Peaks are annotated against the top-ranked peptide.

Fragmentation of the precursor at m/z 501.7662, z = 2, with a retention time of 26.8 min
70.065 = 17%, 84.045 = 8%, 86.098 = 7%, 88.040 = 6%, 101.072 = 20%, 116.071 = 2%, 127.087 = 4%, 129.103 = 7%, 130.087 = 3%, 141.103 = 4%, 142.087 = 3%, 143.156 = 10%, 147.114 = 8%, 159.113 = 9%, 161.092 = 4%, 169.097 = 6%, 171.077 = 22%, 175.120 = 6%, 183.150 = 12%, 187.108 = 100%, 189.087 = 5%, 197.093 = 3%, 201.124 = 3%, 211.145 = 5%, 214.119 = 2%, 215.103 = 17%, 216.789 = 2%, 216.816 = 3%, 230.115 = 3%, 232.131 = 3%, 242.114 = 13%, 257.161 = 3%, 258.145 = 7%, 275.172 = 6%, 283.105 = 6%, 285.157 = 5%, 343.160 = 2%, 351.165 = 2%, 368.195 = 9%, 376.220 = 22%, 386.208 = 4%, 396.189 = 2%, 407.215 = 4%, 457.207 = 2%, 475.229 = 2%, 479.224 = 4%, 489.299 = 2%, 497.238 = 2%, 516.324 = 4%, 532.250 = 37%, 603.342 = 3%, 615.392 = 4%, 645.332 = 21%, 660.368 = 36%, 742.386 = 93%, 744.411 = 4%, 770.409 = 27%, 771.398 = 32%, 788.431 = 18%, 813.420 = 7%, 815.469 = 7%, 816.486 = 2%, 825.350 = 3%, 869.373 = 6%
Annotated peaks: 147.114 y1 | 275.172 y2 | 376.220 y3 | 489.299 y4 | 603.342 y5 | 660.368 y6 | 788.431 y7 | 215.103 b2 | 343.160 b3 | 129.103 y1-H2O | 130.087 y1-NH3 | 257.161 y2-H2O | 258.145 y2-NH3 | 770.409 y7-H2O | 771.398 y7-NH3 | 386.208 y7-NH3++ | 197.093 b2-H2O | 88.040 a1 | 187.108 a2 | 230.115 internal TQ | 285.157 internal VQG | 84.045 Q-NH3 immonium | 86.098 L/I immonium | 101.072 Q immonium
Match: DVQGNITQK (confident)
Mass error: +3.7 ppm; Bond coverage: 7 of 8; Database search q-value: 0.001; Source protein: Vacuolar protein sorting-associated protein 41 homolog (VPS41, P49754); Protein positions: 71-79; Neutral mass: 1001.518 Da

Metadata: The sample was prepared from Homo sapiens. The sample: extract: MHC class I immunoprecipitated peptides. Digestion enzyme: none used. Measurements were performed with orbitrap as the instrument.